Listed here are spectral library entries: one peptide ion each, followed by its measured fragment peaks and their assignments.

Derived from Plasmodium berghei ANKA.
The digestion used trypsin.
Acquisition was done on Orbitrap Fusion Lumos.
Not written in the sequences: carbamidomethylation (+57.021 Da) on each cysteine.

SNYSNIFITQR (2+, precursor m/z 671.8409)
x=664.380 y=100 <y5+>
x=978.541 y=76 <y8+>
x=202.083 y=48 <b2+>
x=1141.600 y=25 <y9+>
x=891.509 y=25 <y7+>
x=404.226 y=25 <y3+>
x=517.310 y=23 <y4+>
x=178.228 y=20
x=307.817 y=20
x=777.465 y=19 <y6+>
x=855.087 y=18
x=136.076 y=18 <imm Y>
x=452.347 y=17
x=1153.223 y=17
x=676.335 y=16
x=643.884 y=16
x=175.119 y=16 <y1+>
x=822.318 y=16
x=317.467 y=16
x=175.259 y=14
x=324.749 y=14
x=185.056 y=14 <b2-NH3+>
x=321.539 y=14
x=206.877 y=14
x=199.837 y=14
x=277.102 y=14
x=219.028 y=14
x=208.521 y=13
x=163.993 y=13
x=275.052 y=13
x=145.648 y=12
x=141.225 y=12
x=127.860 y=11
x=133.620 y=10
Posterior probability: 99%

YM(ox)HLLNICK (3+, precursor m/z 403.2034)
x=136.076 y=100 <imm Y>
x=307.144 y=73 <y2+>
x=420.994 y=58
x=448.167 y=53 <b3+>
x=129.102 y=32 <y1-H2O+>
x=534.272 y=30 <y4+>
x=384.167 y=29 <b3-CH4SO+>
x=110.071 y=25 <imm H>
x=147.044 y=20
x=133.043 y=19 <imm C(cam)>
x=178.226 y=17
x=561.251 y=17 <b4+>
x=147.113 y=15 <y1+>
x=200.140 y=14 <int LN-CO>
x=228.135 y=14 <int LN>
x=251.151 y=14 <int HL>
x=119.049 y=13
x=420.230 y=13 <y3+>
x=120.081 y=13
x=130.086 y=12 <y1-NH3+>
x=426.182 y=12
x=439.846 y=12
x=647.355 y=12 <y5+>
x=221.104 y=12
x=291.674 y=10
x=285.102 y=10 <int M(ox)H>
x=362.824 y=10
x=323.674 y=10
x=760.442 y=10 <y6+>
x=533.255 y=9 <a4+>
x=398.186 y=8 <int M(ox)HL>
x=230.082 y=8
x=289.133 y=8 <y2-H2O+>
x=223.156 y=7 <int HL-CO>
x=517.243 y=7 <y4-NH3+>
x=625.311 y=6
x=187.144 y=6
x=290.118 y=6 <y2-NH3+>
x=480.227 y=6
x=129.018 y=6
Posterior probability: 98%

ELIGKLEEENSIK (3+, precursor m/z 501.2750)
x=129.102 y=100 <y1-H2O+>
x=573.807 y=55 <y10++>
x=186.124 y=47
x=961.485 y=42 <y8+>
x=689.362 y=36
x=197.129 y=34
x=215.140 y=29 <a2+>
x=561.265 y=25
x=630.347 y=25 <y11++>
x=347.230 y=25 <y3+>
x=572.324 y=23
x=848.403 y=22 <y7+>
x=759.501 y=22
x=628.866 y=21
x=719.359 y=21 <y6+>
x=147.113 y=18 <y1+>
x=802.446 y=15
x=299.209 y=15 <int IGK>
x=130.087 y=14 <y1-NH3+>
x=915.532 y=14
x=167.093 y=14
x=573.400 y=12
x=565.300 y=12
x=243.134 y=11 <b2+>
x=175.120 y=11
x=545.297 y=11 <y9++>
x=225.124 y=11 <b2-H2O+>
x=132.077 y=11
x=342.202 y=10
x=199.181 y=10
x=244.129 y=10
x=698.410 y=9
x=209.093 y=9
x=136.076 y=9
x=234.146 y=9
x=1182.728 y=9
x=621.845 y=8
x=127.786 y=8
x=515.316 y=8
x=355.846 y=8
Posterior probability: 99%

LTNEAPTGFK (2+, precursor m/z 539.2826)
x=178.227 y=100
x=549.305 y=61 <y5+>
x=863.430 y=42 <y8+>
x=187.144 y=36 <a2+>
x=620.341 y=31 <y6+>
x=215.140 y=28 <b2+>
x=749.386 y=21 <y7+>
x=964.474 y=19 <y9+>
x=147.113 y=19 <y1+>
x=501.264 y=18
x=129.102 y=17 <y1-H2O+>
x=980.049 y=17
x=215.830 y=17
x=142.123 y=15
x=407.610 y=15
x=289.584 y=14
x=479.054 y=14
x=194.153 y=14
x=329.305 y=14
x=161.228 y=14
x=154.639 y=13
x=136.422 y=11
x=109.089 y=11
x=110.683 y=11
x=135.629 y=10
x=144.896 y=10
x=115.984 y=9
Posterior probability: 99%

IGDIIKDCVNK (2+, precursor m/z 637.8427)
x=763.377 y=100 <y6+>
x=286.140 y=89 <b3+>
x=876.464 y=74 <y7+>
x=399.225 y=70 <b4+>
x=261.157 y=49 <y2+>
x=520.258 y=46 <y4+>
x=581.304 y=46 <y10++>
x=333.419 y=44
x=664.204 y=41
x=867.296 y=41
x=632.675 y=40
x=801.130 y=39
x=360.373 y=39
x=635.278 y=38 <y5+>
x=634.422 y=36
x=167.509 y=33
x=211.379 y=32
x=129.102 y=32 <y1-H2O+>
x=166.438 y=31
x=133.860 y=27
x=116.820 y=26
Posterior probability: 99%